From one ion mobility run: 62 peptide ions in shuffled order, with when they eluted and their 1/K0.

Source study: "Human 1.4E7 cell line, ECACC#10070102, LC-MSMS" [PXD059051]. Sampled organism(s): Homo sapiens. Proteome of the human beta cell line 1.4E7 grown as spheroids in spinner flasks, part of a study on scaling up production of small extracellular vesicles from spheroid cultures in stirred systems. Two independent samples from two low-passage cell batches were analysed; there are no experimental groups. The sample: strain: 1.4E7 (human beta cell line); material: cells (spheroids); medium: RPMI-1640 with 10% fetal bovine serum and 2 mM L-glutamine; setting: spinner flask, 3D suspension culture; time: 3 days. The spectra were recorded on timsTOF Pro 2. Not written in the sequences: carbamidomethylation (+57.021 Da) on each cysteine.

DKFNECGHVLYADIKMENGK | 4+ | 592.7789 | 23.6 min | 0.866
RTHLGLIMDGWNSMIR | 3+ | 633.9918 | 34.9 min | 0.828
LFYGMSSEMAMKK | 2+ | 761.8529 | 25.8 min | 1.052
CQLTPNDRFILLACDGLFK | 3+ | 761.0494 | 40.8 min | 0.893
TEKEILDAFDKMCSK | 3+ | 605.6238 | 29.9 min | 0.853
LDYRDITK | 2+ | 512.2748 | 16.9 min | 0.828
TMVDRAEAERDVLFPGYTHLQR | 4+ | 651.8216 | 29.6 min | 0.897
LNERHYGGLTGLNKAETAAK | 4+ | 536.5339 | 13.5 min | 0.853
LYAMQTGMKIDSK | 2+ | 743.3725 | 20.2 min | 1.033
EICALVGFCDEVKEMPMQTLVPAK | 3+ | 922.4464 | 40.4 min | 1.104
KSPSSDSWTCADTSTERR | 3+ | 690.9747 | 9.9 min | 0.913
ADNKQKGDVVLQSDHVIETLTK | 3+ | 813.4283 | 26.8 min | 1.055
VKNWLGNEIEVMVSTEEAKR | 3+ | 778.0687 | 38.8 min | 0.998
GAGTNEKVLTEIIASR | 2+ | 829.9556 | 31.2 min | 1.098
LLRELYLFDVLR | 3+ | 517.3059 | 41.8 min | 0.795
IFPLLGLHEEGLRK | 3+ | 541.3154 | 32.4 min | 0.807
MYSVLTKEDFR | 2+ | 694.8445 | 24.0 min | 0.998
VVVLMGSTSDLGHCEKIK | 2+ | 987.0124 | 22.7 min | 1.222
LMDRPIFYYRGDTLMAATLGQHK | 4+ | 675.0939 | 33.7 min | 0.921
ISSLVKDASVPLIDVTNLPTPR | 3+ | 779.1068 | 38.1 min | 1.061
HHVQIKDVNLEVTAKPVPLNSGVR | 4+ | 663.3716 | 22.8 min | 0.943
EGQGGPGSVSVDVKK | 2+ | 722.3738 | 10.7 min | 0.960
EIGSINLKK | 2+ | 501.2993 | 13.7 min | 0.821
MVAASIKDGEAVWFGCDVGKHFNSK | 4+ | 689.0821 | 31.2 min | 0.919
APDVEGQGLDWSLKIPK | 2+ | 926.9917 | 33.7 min | 1.166
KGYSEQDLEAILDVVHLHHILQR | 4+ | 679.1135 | 39.3 min | 0.891
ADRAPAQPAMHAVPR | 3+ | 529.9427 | 10.3 min | 0.837
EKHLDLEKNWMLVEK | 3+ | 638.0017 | 26.8 min | 0.813
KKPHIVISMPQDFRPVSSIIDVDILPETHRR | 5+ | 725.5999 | 35.1 min | 0.987
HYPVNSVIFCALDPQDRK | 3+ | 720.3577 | 32.9 min | 0.989
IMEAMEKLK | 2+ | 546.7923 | 17.5 min | 0.879
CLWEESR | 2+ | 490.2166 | 18.1 min | 0.827
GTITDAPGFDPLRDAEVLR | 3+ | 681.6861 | 35.5 min | 0.860
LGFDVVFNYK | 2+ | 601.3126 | 37.6 min | 0.923
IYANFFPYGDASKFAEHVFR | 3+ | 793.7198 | 38.9 min | 1.002
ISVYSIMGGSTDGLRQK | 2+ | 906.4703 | 31.5 min | 1.212
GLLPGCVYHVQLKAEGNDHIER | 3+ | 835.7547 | 26.4 min | 1.052
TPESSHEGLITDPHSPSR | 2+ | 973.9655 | 11.8 min | 1.125
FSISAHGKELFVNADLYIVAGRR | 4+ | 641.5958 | 34.6 min | 0.888
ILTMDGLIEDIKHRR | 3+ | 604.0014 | 34.4 min | 0.851
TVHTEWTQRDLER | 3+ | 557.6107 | 14.3 min | 0.809
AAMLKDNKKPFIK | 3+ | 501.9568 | 10.2 min | 0.820
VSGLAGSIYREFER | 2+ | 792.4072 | 32.5 min | 1.088
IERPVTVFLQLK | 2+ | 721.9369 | 33.9 min | 1.035
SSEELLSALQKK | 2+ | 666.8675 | 25.2 min | 0.989
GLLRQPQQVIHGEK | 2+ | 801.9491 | 14.6 min | 1.054
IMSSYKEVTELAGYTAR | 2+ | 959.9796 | 30.6 min | 1.175
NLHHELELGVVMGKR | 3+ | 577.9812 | 21.6 min | 0.865
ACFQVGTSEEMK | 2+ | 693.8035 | 18.4 min | 0.950
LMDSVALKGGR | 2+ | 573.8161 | 14.8 min | 0.919
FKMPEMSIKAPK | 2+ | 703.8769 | 24.6 min | 1.022
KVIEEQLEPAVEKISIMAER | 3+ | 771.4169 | 33.6 min | 1.000
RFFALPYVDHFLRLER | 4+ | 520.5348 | 39.1 min | 0.792
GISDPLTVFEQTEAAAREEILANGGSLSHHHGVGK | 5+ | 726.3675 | 41.2 min | 0.921
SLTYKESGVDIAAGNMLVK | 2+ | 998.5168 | 30.1 min | 1.180
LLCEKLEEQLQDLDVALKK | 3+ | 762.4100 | 38.7 min | 0.977
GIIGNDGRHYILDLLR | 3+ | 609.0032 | 36.3 min | 0.861
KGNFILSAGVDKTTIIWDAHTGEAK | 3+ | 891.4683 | 31.7 min | 1.113
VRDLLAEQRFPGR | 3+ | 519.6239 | 20.1 min | 0.811
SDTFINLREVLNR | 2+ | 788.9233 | 35.2 min | 1.053
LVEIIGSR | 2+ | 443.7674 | 21.0 min | 0.778
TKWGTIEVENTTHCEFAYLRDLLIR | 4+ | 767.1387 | 41.1 min | 0.957